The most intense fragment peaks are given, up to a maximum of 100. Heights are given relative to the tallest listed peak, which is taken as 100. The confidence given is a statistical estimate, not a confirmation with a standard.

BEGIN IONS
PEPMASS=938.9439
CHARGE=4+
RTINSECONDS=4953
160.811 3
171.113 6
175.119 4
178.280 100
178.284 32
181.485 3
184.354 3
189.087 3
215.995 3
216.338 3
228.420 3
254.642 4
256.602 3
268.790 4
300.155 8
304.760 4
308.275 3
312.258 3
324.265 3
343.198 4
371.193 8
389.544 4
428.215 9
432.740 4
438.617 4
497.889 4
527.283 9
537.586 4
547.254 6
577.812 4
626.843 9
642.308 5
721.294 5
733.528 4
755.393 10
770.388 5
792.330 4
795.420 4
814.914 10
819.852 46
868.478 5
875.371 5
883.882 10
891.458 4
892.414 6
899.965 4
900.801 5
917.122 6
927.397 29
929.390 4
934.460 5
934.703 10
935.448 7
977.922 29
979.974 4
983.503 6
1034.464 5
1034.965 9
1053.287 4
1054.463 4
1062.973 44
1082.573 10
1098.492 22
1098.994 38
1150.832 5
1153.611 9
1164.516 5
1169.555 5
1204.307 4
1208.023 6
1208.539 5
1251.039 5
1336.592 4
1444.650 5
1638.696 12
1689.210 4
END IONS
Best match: AVEAGVDIIDVAVSSMAGLTSQPSASGFYHAMEGNDR
Confidence in the match: very strong
Alternatives: none found
Mods: none
Elemental formula: C159H250N44O57S2
Explained intensity: 53%
Bonds covered: 23 of 36
Protein's organism: Bacillus subtilis
Observed mass: 3751.746 Da
Stretches of unproven order: A1-V2, S14-M16, P23-Y29, M32-D36
Peak identities:
* 175.12 = y1
* 721.29 = y6
* 792.33 = y7
* 929.39 = y8
* 1638.70 = y15
* 819.85 = y15(2+)
* 883.88 = y16(2+)
* 927.40 = y17(2+)
* 977.92 = y18(2+)
* 1034.46 = y19(2+)
* 1062.97 = y20(2+)
* 1098.49 = y21(2+)
* 1251.04 = y24(2+)
* 171.11 = b2
* 300.16 = b3
* 371.19 = b4
* 428.22 = b5
* 527.28 = b6
* 642.31 = b7
* 755.39 = b8
* 868.48 = b9
* 983.50 = b10
* 1082.57 = b11
* 1153.61 = b12
* 875.37 = y16-NH3(2+)
* 1054.46 = y20-NH3(2+)
* 343.20 = a4
* 189.09 = internal-TS
* 547.25 = internal-PSASGF
* 1034.97 = y19(2+) M+1
* 1098.99 = y21(2+) M+1

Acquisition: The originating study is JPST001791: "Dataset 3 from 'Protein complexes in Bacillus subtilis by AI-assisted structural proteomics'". Sampled organism(s): Bacillus subtilis subsp. subtilis str. 168. Conditions of this sample: strain: 168; material: cells, soluble proteome; treatment: in-cell crosslinking with DSSO; extract: crosslinked peptides enriched by cation exchange and size exclusion chromatography. The protein sample was treated with trypsin for digestion. Spectra were acquired on Orbitrap Fusion Lumos.